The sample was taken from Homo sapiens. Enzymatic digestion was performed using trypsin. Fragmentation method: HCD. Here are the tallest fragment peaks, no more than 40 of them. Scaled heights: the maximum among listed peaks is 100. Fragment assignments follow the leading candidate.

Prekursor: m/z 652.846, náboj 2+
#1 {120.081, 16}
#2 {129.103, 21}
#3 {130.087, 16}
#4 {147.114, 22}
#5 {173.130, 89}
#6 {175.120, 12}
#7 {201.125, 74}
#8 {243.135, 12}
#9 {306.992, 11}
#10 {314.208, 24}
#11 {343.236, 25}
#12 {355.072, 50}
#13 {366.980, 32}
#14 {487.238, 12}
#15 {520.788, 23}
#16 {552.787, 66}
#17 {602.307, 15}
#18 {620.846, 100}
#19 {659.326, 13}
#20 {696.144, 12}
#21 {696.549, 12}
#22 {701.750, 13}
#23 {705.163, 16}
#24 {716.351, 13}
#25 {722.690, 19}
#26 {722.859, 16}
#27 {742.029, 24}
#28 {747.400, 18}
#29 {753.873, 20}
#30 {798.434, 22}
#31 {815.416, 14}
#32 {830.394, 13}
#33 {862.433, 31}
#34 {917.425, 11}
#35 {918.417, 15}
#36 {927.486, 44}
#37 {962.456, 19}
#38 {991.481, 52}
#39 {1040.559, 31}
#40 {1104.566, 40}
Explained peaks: 147.114 y1, 343.236 y3, 862.433 y7, 991.481 y8, 1104.566 y9, 552.787 y9^2, 201.125 b2, 314.208 b3, 815.416 b7, 962.456 b8, 129.103 y1-18, 130.087 y1-17, 798.434 y7-64, 927.486 y8-64, 487.238 y8-18^2, 520.788 y9-64^2, 173.130 a2, 620.846 parent-64^2, 243.135 internal IE
Putative IDs:
* SLIEDKEM(ox)PVK (confidence 0.99)
Modified residues: oxidation on M8 | Explained intensity: 65% | Backbone bonds with an ion: 6 of 10 | Protein: Importin-8 (IPO8, O15397) | Precursor neutral mass: 1303.677 Da | Order not fixed by the main ion series: S1-L2, D5-E7, P9-V10